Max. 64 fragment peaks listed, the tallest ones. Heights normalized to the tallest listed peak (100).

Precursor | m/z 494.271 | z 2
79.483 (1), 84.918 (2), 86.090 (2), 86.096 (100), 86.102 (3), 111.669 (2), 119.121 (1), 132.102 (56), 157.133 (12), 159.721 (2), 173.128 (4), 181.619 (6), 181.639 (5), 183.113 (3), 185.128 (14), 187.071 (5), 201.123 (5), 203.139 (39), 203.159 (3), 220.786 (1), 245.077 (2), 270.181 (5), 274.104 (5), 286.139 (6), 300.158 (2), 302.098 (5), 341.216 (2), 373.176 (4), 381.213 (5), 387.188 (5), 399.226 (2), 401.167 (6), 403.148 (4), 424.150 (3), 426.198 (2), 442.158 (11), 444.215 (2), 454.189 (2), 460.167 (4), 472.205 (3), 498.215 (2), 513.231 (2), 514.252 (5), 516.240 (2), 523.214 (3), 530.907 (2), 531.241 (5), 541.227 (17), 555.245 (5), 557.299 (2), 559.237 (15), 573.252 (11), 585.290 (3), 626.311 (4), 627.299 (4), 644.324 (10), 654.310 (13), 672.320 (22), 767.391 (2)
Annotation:
| m/z | ion |
|---|---|
| 132.102 | y1 +L |
| 203.139 | y2 +A |
| 201.123 | b2 +IS |
| 387.188 | b4 +AD |
| 573.252 | b6 +EG |
| 672.320 | b7 +V |
| 185.128 | y2-H2O |
| 183.113 | b2-H2O |
| 498.215 | b5-H2O |
| 555.245 | b6-H2O |
| 654.310 | b7-H2O |
| 767.391 | b8-H2O |
| 173.128 | a2 |
| 644.324 | a7 |
| 187.071 | internal AD |
| 245.077 | internal DE |
| 270.181 | internal GVL |
| 274.104 | internal SAD |
| 286.139 | internal EGV |
| 302.098 | internal DEG |
| 341.216 | internal GVLA |
| 399.226 | internal EGVL |
| 401.167 | internal DEGV |
| 403.148 | internal SADE |
| 86.096 | Imm-L/I |
Assignment: ISADEGVLAL (prob. 0.99)
Theoretical neutral mass: 986.5284 Da
Backbone bonds with an ion: 6 of 9
Neutral mass: 986.527 Da
Termini: one end was not made by the enzyme

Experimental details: The analysed material came from Arabidopsis thaliana. Cleavage enzyme: trypsin. Mass spectrometer: Orbitrap Fusion. Fragmentation method: HCD.